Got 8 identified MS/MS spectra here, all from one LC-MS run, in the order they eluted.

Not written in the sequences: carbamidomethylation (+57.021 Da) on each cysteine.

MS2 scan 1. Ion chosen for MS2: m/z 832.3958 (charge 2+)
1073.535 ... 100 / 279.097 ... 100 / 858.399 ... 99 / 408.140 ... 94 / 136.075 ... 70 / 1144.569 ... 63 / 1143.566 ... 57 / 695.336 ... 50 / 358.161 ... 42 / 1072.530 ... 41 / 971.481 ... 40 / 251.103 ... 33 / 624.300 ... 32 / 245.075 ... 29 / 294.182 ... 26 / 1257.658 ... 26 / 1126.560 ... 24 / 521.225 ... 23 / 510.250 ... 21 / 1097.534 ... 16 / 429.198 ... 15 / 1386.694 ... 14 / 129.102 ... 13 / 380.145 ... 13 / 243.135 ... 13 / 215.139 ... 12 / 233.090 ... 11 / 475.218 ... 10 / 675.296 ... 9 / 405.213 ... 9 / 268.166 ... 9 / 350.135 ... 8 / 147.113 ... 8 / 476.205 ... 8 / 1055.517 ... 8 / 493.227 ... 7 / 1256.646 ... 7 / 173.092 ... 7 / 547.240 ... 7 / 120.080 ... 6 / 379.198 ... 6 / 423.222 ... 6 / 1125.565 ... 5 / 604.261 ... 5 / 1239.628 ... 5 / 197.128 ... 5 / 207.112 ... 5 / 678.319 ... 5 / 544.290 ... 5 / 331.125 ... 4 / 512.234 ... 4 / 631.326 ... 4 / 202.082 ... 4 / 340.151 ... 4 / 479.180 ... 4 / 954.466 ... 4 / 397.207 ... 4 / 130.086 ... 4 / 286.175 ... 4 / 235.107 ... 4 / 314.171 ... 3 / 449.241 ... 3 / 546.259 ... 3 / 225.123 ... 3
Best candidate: YDELATLYANSEFK
Conf.: confident
Precursor error: -0.4 ppm; Protein match: Protein disulfide-isomerase (SMACR_00384, A0A8S8ZR77); Location: 395-408; Residues the ladder does not order: Y1-D2
Annotation:
120.080: F immonium
129.102: y1-H2O
130.086: y1-NH3
136.075: Y immonium
147.113: y1
173.092: internal-AT
197.128: internal-TL-H2O
202.082: internal-NS
207.112: internal-YA-CO
215.139: internal-TL
225.123: internal-EL-H2O
235.107: internal-YA
243.135: internal-EL
245.075: internal-DE
251.103: a2
268.166: internal-LAT-H2O
279.097: b2
286.175: internal-LAT
294.182: y2
314.171: internal-ELA
331.125: internal-NSE
340.151: internal-DEL-H2O
358.161: internal-DEL
380.145: a3
405.213: y3-H2O
408.140: b3
423.222: y3
429.198: internal-DELA
449.241: internal-ATLY
493.227: y4-NH3
510.250: y4
521.225: b4
624.300: y5
675.296: b6-H2O
695.336: y6
858.399: y7
971.481: y8
1072.530: y9
1125.565: y10-H2O
1143.566: y10
1144.569: y10+i
1239.628: y11-NH3
1256.646: y11

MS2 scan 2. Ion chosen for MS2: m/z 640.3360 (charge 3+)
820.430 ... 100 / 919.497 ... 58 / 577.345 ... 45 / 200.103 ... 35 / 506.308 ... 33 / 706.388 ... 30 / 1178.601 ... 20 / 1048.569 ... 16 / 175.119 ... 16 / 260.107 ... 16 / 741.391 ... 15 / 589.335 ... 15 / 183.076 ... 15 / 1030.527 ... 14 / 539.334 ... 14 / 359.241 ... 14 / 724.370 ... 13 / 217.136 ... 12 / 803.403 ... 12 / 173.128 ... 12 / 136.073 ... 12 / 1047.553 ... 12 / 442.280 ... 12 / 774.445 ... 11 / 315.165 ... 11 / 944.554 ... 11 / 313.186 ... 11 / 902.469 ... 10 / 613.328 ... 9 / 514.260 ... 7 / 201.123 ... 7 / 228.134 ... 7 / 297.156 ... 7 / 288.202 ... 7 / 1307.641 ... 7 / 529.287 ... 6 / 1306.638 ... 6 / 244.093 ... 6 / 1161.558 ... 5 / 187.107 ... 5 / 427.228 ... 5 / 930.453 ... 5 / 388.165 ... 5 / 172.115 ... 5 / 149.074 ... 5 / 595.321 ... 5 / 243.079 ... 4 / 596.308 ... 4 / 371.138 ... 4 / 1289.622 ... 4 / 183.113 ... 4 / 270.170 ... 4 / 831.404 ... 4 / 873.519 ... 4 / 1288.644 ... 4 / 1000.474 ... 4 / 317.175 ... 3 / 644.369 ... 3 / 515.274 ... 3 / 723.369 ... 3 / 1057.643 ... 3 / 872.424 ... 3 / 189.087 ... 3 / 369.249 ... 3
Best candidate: AQLNSVQMQVNEAFALR
Conf.: probable
Precursor error: +6.8 ppm; Protein match: Vacuolar protein-sorting-associated protein 24 (SMACR_02473, A0A8S8ZM41); Location: 92-108; Residues the ladder does not order: A1-Q2
Annotation:
175.119: y1
183.076: b2-NH3
187.107: internal-SV
200.103: b2
228.134: internal-LN
244.093: internal-NE
260.107: internal-QM
288.202: y2
297.156: internal-LNS-H2O
313.186: b3
315.165: internal-LNS
359.241: y3
388.165: internal-QMQ
427.228: b4
506.308: y4
514.260: b5
515.274: y9-H2O^2
577.345: y5
595.321: b6-H2O
596.308: b6-NH3
613.328: b6
706.388: y6
723.369: b7-H2O
724.370: b7-NH3
741.391: b7
803.403: y7-NH3
820.430: y7
872.424: b8
902.469: y8-NH3
919.497: y8
1000.474: b9
1030.527: y9-NH3
1047.553: y9
1161.558: y10-NH3
1178.601: y10
1288.644: y11-H2O
1289.622: y11-NH3
1306.638: y11
1307.641: y11+i

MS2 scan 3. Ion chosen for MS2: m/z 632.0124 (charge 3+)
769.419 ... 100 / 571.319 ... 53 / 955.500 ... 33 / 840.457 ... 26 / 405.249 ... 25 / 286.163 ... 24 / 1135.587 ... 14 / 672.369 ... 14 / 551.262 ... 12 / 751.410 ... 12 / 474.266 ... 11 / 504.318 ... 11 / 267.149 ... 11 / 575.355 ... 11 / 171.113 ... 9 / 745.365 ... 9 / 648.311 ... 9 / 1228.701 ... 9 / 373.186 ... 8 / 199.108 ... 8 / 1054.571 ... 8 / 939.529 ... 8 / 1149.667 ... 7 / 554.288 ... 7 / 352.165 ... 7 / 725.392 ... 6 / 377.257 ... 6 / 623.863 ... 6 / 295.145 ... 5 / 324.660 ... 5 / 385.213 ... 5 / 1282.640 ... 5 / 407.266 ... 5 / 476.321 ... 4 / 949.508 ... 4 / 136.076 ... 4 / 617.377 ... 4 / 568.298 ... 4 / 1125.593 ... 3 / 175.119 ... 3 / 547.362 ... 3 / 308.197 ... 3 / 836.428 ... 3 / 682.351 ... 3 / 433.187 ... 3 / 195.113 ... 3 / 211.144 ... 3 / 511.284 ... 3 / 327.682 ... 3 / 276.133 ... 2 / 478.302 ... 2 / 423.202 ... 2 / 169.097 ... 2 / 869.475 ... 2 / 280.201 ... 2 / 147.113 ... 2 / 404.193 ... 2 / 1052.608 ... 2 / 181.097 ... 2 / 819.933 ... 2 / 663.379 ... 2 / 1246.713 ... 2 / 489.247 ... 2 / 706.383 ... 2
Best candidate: FFGAQPPPLVAPTPPTTR
Conf.: confident
Precursor error: +0.3 ppm; Protein match: HTH APSES-type domain-containing protein (SMACR_04680, A0A8S8ZTE3); Location: 182-199; Residues the ladder does not order: P15-T17
Annotation:
169.097: internal-AP
171.113: internal-VA
175.119: y1
181.097: internal-PT-H2O
195.113: internal-PP
199.108: internal-PT
211.144: internal-PL
267.149: a2
276.133: internal-FGA
286.163: y5^2
295.145: b2
308.197: internal-PPL
327.682: y6-H2O^2
352.165: b3
385.213: y7^2
404.193: internal-FGAQ
405.249: internal-PPPL
407.266: internal-PPLV
423.202: b4
474.266: y4
478.302: internal-PPLVA
504.318: internal-PPPLV
551.262: b5
554.288: y5-NH3
571.319: y5
575.355: internal-PPPLVA
623.863: y12^2
648.311: b6
663.379: y13-H2O^2
672.369: y6
745.365: b7
751.410: y7-H2O
769.419: y7
840.457: y8
939.529: y9
955.500: b9
1052.608: y10
1054.571: b10
1149.667: y11
1228.701: y12-H2O
1246.713: y12

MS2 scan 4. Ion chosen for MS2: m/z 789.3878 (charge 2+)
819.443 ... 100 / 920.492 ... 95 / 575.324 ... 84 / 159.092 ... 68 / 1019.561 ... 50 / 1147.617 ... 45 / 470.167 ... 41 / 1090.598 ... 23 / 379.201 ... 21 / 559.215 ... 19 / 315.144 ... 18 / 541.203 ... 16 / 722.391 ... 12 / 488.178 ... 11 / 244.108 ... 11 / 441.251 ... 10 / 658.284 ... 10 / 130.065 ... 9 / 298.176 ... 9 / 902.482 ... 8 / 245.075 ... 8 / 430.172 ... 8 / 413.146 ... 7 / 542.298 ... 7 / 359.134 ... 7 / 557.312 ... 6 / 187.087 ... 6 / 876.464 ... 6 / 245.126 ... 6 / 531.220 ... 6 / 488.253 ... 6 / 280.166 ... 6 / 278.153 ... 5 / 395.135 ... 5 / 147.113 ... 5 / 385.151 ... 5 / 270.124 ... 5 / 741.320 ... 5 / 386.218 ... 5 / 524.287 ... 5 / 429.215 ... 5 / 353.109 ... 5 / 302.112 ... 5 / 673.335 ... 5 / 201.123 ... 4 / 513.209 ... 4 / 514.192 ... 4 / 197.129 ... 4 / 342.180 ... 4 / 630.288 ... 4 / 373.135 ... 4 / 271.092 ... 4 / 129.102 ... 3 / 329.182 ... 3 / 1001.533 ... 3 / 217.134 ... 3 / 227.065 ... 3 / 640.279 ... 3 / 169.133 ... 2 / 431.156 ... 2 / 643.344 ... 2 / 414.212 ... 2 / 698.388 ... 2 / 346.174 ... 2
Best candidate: EDWGAVTPFPVTMK
Conf.: confident
Precursor error: +0.9 ppm; Protein match: Linoleate diol synthase (SMACR_09193, A0A8S9A3N1); Location: 1113-1126; Residues the ladder does not order: E1-D2, P10-V11
Annotation:
129.102: y1-H2O
147.113: y1
159.092: W immonium
169.133: internal-PV-CO
197.129: internal-PV
201.123: internal-VT
217.134: internal-PF-CO
227.065: b2-H2O
244.108: internal-WG
245.075: b2
245.126: internal-PF
278.153: y2
280.166: internal-VTP-H2O
298.176: internal-VTP
302.112: internal-DW
315.144: internal-WGA
329.182: internal-GAVT
342.180: internal-PFP
346.174: internal-TPF
359.134: internal-DWG
379.201: y3
413.146: b3-H2O
414.212: internal-WGAV
429.215: internal-PVTM
430.172: internal-DWGA
431.156: b3
441.251: internal-PFPV
470.167: b4-H2O
488.178: b4
531.220: a5
541.203: b5-H2O
542.298: internal-PFPVT
557.312: y5-H2O
559.215: b5
575.324: y5
630.288: a6
640.279: b6-H2O
658.284: b6
673.335: internal-PFPVTM
722.391: y6
741.320: b7-H2O
819.443: y7
902.482: y8-H2O
920.492: y8
1019.561: y9
1090.598: y10
1147.617: y11

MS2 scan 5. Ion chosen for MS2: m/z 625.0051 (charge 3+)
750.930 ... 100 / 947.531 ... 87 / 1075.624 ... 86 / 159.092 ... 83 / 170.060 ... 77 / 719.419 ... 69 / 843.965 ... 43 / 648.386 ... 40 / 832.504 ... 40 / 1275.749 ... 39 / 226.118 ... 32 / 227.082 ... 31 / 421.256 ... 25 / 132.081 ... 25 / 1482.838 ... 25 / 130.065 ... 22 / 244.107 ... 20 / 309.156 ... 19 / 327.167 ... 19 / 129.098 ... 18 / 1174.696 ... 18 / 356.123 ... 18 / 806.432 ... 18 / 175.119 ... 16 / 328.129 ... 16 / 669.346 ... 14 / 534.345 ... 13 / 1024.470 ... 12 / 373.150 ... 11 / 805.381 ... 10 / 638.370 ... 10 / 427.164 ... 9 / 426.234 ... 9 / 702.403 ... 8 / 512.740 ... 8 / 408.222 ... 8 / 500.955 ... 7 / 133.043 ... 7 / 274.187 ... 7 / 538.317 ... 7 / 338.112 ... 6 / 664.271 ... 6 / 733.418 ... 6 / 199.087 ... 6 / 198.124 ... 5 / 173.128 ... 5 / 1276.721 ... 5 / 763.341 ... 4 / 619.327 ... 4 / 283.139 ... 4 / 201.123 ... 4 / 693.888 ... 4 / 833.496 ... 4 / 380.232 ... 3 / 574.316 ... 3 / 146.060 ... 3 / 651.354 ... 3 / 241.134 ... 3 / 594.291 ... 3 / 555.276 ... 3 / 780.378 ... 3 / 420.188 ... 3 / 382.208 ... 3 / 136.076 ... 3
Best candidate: WGEPQTVKDIANLFVR
Conf.: confident
Precursor error: +2.2 ppm; Protein match: MTHFR SAM-binding regulatory domain-containing protein (SMACR_00862, A0A8S9A7I5); Location: 339-354; Residues the ladder does not order: none
Annotation:
159.092: W immonium
173.128: internal-TV-CO
175.119: y1
198.124: internal-PQ-CO
201.123: internal-TV
226.118: internal-PQ
244.107: b2
274.187: y2
309.156: internal-PQT-H2O
327.167: internal-PQT
373.150: b3
421.256: y3
426.234: internal-PQTV
500.955: y13^3
512.740: b9-NH3^2
534.345: y4
538.317: y9^2
619.327: prec-NH3^3
638.370: y11^2
648.386: y5
693.888: y12-NH3^2
702.403: y12^2
719.419: y6
750.930: y13^2
832.504: y7
843.965: y15^2
947.531: y8
1024.470: b9-NH3
1075.624: y9
1174.696: y10
1275.749: y11
1482.838: y13-H2O

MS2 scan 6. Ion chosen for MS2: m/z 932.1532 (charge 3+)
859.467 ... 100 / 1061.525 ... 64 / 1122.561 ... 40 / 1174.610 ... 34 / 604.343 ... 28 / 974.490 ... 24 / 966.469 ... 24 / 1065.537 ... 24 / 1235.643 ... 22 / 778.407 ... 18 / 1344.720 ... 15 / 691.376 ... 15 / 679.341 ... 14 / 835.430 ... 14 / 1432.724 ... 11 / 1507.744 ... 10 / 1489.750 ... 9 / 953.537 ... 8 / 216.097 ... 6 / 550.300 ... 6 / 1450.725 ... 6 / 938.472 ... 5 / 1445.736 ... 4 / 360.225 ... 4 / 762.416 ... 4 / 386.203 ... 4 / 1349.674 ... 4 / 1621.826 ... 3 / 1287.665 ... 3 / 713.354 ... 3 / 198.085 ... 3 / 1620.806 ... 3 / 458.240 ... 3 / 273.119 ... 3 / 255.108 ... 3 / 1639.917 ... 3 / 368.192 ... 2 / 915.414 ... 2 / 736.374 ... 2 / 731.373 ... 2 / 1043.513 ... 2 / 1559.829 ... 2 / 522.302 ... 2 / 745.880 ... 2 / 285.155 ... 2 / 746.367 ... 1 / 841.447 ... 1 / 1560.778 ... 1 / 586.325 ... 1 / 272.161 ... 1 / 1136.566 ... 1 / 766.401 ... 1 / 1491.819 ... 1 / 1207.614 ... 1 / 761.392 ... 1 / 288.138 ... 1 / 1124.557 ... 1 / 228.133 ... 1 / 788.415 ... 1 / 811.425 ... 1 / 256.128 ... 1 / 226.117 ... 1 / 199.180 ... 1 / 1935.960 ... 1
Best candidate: VAEHLEVGMVGINTGLISDPASPFGGVK
Conf.: confident
Precursor error: +0.2 ppm; Protein match: Succinate-semialdehyde dehydrogenase (SMACR_00212, A0A8S9A7Z7); Location: 477-504; Residues the ladder does not order: V1-L5, P23-F24, G25-K28
Annotation:
216.097: internal-NT
228.133: internal-IN
255.108: internal-NTG-H2O
256.128: internal-PAS
272.161: a3
273.119: internal-NTG
285.155: internal-GIN
288.138: internal-VGM
360.225: y4
386.203: internal-GINT
458.240: internal-PFGGV
522.302: a5
550.300: b5
604.343: y6
679.341: b6
691.376: y7
762.416: y8
778.407: b7
835.430: b8
841.447: y9-H2O
859.467: y9
938.472: a9
966.469: b9
974.490: y10
1043.513: y11-H2O
1061.525: y11
1065.537: b10
1122.561: b11
1174.610: y12
1235.643: b12
1344.720: y14
1349.674: b13
1432.724: b14-H2O
1450.725: b14
1489.750: b15-H2O
1507.744: b15
1935.960: b19

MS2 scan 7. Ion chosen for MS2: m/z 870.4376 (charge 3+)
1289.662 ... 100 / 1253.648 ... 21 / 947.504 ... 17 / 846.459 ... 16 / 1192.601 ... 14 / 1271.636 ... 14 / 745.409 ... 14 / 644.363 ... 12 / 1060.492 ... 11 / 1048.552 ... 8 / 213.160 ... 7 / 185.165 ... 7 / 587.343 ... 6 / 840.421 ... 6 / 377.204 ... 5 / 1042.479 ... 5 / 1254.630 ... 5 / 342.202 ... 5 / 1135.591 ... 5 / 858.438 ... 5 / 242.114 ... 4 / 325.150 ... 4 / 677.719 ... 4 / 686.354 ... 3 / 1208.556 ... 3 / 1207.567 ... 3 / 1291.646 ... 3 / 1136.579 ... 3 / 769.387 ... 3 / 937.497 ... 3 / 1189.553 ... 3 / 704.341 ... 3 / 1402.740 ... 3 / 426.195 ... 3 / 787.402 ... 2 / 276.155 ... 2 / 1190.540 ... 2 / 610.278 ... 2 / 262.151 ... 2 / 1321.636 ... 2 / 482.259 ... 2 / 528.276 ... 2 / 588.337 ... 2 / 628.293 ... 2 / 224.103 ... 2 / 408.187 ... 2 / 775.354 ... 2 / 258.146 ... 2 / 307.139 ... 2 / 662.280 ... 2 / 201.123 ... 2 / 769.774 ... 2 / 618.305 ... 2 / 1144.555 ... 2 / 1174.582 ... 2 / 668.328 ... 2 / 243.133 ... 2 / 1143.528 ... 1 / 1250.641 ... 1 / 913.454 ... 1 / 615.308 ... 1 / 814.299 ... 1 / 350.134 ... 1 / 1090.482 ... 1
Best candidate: VLEWSATASDFLPGSTTTTGPLTEK
Conf.: confident
Precursor error: +0.1 ppm; Protein match: PLP-dependent transferase (SMACR_08048, A0A8S8ZRG2); Location: 199-223; Residues the ladder does not order: V1-L2, S9-D10, P21-L22, E24-K25
Annotation:
185.165: a2
213.160: b2
224.103: internal-PGS-H2O
242.114: internal-PGS
243.133: internal-LE
258.146: y2-H2O
276.155: y2
342.202: b3
350.134: internal-SDF
377.204: y3
528.276: b4
587.343: y5
615.308: b5
644.363: y6
668.328: b6-H2O
686.354: b6
745.409: y7
769.387: b7-H2O
787.402: b7
840.421: b8-H2O
846.459: y8
858.438: b8
947.504: y9
1042.479: b10-H2O
1048.552: y10
1060.492: b10
1135.591: y11
1174.582: y12-H2O
1189.553: b11-H2O
1192.601: y12
1207.567: b11
1271.636: y13-H2O
1289.662: y13
1402.740: y14

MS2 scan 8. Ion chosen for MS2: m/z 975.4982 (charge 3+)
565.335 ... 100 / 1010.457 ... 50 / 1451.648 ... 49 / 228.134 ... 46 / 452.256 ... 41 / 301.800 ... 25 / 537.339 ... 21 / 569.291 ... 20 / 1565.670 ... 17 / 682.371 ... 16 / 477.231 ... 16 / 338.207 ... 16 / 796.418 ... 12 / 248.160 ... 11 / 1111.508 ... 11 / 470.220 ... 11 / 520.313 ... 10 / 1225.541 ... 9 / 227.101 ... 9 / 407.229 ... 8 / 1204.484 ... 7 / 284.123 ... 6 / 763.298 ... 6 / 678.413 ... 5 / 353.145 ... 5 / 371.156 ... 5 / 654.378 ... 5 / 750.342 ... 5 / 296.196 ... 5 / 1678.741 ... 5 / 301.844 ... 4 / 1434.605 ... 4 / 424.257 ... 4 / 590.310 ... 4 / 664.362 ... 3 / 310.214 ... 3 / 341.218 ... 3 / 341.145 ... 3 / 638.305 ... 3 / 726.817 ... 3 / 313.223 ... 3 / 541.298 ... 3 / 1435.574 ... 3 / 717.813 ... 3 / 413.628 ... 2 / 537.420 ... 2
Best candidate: [Gln->pyro-Glu]-QIINILPEGSVVLNPENTPYCIGGDTK
Conf.: confident
Precursor error: +3.1 ppm; Protein match: Nucleoporin POM152 (SMACR_03501, A0A8S8ZKJ1); Location: 185-211; Residues the ladder does not order: Q1-I3, P7-V12, P15-E16, P19-Y20, G23-D25, T26-K27
Annotation:
227.101: internal-PE
228.134: internal-IN
248.160: y2
284.123: internal-PEG
310.214: a3
338.207: b3
341.145: internal-NPE
341.218: internal-IIN
371.156: internal-PEGS
424.257: a4
452.256: b4
470.220: internal-PEGSV
477.231: y5
537.339: a5
565.335: b5
569.291: internal-PEGSVV
590.310: y6
678.413: b6
717.813: y13-NH3^2
750.342: y7
1010.457: y9
1111.508: y10
1225.541: y11
1434.605: y13-NH3
1451.648: y13
1565.670: y14
1678.741: y15

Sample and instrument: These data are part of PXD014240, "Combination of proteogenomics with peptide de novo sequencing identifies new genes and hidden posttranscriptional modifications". This one is from Sordaria macrospora. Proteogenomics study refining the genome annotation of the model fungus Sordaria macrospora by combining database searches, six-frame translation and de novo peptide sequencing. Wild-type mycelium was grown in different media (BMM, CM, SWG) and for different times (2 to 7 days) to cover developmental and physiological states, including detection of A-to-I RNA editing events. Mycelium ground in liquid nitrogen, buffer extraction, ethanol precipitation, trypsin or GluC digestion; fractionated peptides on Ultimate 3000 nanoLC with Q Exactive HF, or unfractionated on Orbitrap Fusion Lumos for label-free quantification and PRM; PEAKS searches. Digested with trypsin.